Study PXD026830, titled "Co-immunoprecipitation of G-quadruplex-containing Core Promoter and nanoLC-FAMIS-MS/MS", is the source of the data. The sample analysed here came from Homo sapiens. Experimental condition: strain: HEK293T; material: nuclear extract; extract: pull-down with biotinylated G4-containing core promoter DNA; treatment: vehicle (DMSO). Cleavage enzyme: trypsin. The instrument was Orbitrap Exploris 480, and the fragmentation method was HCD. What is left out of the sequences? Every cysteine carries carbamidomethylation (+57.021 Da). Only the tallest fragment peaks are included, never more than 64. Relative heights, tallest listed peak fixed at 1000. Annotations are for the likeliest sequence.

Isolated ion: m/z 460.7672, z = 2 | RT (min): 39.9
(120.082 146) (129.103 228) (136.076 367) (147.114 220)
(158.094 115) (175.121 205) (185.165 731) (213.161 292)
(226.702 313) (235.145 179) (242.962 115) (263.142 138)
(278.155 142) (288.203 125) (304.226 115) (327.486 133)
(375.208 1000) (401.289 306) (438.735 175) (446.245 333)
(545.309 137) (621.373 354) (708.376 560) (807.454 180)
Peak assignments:
y1-H2O 129.10
Y immonium 136.08
y1 147.11
a2 185.17
b2 213.16
internal VY-CO 235.15
internal VY 263.14
y2 278.16
y3 375.21
y4 446.25
y5 545.31
y6 708.38
y7 807.45
Best match: IVYVAPMK - high, 99%
Modified residues: none
Elemental formula: C44H73N9O10S
Theoretical neutral mass: 919.5201 Da
Precursor mass error: -0.3 ppm
Bonds covered: 7 of 7
Source protein: Activating signal cointegrator 1 complex subunit 3 (ASCC3, Q8N3C0)
Residues: 533-540
Taxon: Homo sapiens
Observed mass: 919.520 Da
Order taken from the database: none